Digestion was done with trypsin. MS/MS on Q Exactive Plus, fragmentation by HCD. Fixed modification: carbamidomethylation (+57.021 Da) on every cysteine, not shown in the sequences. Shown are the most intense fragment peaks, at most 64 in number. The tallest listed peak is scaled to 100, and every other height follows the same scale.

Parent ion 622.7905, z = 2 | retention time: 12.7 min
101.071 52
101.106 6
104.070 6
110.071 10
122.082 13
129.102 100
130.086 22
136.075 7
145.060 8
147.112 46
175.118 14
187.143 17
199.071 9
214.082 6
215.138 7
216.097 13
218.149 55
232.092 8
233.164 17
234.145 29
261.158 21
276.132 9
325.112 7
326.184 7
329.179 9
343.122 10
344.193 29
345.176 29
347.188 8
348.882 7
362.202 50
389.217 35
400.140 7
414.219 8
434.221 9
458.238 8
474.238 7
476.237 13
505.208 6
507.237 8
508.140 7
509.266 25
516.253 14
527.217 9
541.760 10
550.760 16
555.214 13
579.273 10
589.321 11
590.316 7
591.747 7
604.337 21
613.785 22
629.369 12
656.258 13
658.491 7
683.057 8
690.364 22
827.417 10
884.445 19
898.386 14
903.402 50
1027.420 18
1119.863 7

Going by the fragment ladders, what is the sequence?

The precursor, m/z 622.7905 with charge state 2+, has neutral mass 1243.566 Da.

From a start of water plus a proton (19.018), the y ions read from the C-terminal end:
y1 147.112: +128.094 = K
y2 218.149: +71.037 = A
y3 347.188: +129.039 = E
y4 476.237: +129.049 = E
y5 589.321: +113.084 = L/I
y6 690.364: +101.043 = T
y7 827.417: +137.053 = H
y8 884.445: +57.028 = G
Step from the final y ion to the whole peptide (MH+): 360.13 = an open gap

The b ladder begins at 1.007 (a proton) and is read from the N-terminus:
b2 145.060: +144.053 = a gap that may be G + S (this step gives no order)
b3 232.092: +87.032 = S
b 555.214: +323.122 = a gap that may be H + W (this step gives no order)
b 656.258: +101.044 = T
b 898.386: +242.128 = a gap that may be E + L/I, or K + N (this step gives no order)
b 1027.420: +129.034 = E
Last b ion to whole peptide (MH+, less water): 199.14 = a gap that may be A + K (this step gives no order)

The complement of y 884.445 lies 129.04 from b 232.092: E

What the steps support is [144.053]SEGHTLEEAK; they leave the rest open. I and L are not distinguished.

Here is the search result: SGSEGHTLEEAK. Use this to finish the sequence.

SG weighs 144.053, for the gap of 144.053.
Total: 1243.568 Da calculated, 1243.566 Da from the precursor.

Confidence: confident, 99%
Fragment ions:
mz,ion
101.106,imm K
110.071,imm H
129.102,y1-H2O
130.086,y1-NH3
145.060,b2
147.112,y1
214.082,b3-H2O
218.149,y2
232.092,b3
329.179,y3-H2O
343.122,b4-H2O
347.188,y3
400.140,b5-H2O
414.219,y7²⁺
476.237,y4
505.208,b10-H2O²⁺
527.217,a6
541.760,y10-H2O²⁺
550.760,y10²⁺
555.214,b6
579.273,y11²⁺
589.321,y5
613.785,parent-H2O²⁺
656.258,b7
690.364,y6
827.417,y7
884.445,y8
898.386,b9
1027.420,b10